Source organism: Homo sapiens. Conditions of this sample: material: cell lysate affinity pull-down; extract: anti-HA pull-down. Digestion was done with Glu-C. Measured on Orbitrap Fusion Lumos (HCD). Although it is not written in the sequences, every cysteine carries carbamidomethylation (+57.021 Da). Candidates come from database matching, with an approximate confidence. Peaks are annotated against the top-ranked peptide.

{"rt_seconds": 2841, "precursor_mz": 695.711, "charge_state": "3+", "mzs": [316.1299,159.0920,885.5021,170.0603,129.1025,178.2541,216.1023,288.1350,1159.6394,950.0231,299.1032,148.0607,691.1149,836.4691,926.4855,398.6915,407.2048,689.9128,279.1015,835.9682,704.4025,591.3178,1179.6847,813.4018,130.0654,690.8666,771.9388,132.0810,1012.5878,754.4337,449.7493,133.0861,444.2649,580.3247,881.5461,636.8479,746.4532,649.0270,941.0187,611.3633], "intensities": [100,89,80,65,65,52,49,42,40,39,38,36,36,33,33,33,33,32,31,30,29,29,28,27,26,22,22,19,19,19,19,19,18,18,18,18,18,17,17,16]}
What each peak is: 148.0607 y1, 279.1015 y2, 591.3178 y5, 704.4025 y6, 1159.6394 y11, 580.3247 y11++, 771.9388 y14++, 835.9682 y15++, 885.5021 y16++, 950.0231 y17++, 316.1299 b2, 813.4018 b6, 407.2048 b6++, 926.4855 b7, 941.0187 y17-H2O++, 398.6915 b6-NH3++, 288.1350 a2, 444.2649 KALM internal, 159.0920 immonium W, 836.4691 y15++ isotope
Putative IDs:
1. WEVQNRIPSGTILKALME	almost certain
Elemental formula: C93H153N25O27S
Explained intensity: 57%
Bond coverage: 10 of 17
Neutral mass: 2084.111 Da